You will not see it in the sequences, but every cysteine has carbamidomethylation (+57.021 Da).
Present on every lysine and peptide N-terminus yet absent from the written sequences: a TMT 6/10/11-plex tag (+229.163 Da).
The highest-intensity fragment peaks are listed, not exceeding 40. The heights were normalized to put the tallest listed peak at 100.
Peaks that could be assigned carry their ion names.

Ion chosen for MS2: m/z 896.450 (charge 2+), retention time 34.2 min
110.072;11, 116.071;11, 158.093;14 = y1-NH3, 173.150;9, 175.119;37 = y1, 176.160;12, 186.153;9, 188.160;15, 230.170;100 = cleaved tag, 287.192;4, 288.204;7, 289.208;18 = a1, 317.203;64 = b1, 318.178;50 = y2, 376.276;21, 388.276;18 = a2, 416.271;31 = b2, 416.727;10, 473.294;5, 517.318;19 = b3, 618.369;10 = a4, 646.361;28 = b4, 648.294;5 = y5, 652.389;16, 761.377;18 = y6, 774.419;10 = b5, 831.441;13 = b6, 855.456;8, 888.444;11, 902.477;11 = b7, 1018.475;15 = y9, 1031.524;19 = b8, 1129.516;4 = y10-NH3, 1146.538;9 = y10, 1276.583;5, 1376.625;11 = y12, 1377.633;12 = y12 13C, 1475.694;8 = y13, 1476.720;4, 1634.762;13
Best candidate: SVTEQGAELSNEE(+14.02)R (prob. 80%); alternatively SVTEQGAELSNE(+14.02)ER (prob. 5%)

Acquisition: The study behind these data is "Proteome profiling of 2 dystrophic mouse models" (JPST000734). Species sampled: Mus musculus. Sample details: strain: C57BL/6 background; material: tibialis anterior muscle; health: mixed: healthy and Duchenne muscular dystrophy models; time: 16 weeks of age; multiplexed genotypes: wild type, mdx, mdx52 (3 mice each); fraction: IEF fraction 30. Protein digestion was performed with trypsin. Mass spectrometer Q Exactive, fragmentation HCD.